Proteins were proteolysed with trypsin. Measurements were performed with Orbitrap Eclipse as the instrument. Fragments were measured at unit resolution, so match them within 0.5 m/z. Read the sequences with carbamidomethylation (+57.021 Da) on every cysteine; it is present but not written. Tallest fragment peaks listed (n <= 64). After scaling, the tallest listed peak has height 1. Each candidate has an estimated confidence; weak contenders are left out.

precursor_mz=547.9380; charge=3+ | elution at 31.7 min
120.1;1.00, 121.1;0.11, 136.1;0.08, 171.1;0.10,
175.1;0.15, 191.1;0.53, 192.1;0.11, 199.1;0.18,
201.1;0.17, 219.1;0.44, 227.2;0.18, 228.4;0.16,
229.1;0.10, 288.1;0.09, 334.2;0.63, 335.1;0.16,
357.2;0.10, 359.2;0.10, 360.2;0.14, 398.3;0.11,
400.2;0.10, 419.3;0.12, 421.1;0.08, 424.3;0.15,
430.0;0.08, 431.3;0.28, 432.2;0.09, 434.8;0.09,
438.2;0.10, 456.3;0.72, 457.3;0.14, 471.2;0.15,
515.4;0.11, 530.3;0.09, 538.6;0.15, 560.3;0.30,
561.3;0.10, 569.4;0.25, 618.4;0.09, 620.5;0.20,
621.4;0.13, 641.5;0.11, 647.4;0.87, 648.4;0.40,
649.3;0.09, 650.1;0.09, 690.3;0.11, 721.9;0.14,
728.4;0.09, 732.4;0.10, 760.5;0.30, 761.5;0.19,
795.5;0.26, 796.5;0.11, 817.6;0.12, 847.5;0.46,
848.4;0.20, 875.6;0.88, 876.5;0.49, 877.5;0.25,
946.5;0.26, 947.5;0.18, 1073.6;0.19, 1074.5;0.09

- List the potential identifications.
  ARQDFNDPELPPSR
How sure: secure, 99%

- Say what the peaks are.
  175.1 = y(1), 359.2 = y(3), 456.3 = y(4), 569.4 = y(5), 795.5 = y(7), 398.3 = y(7)²⁺, 471.2 = b(4), 618.4 = b(5), 732.4 = b(6), 847.5 = b(7), 424.3 = b(7)²⁺, 1073.6 = b(9), 120.1 = immonium F, 457.3 = y(4) iso1, 796.5 = y(7) iso1, 848.4 = b(7) iso1, 1074.5 = b(9) iso1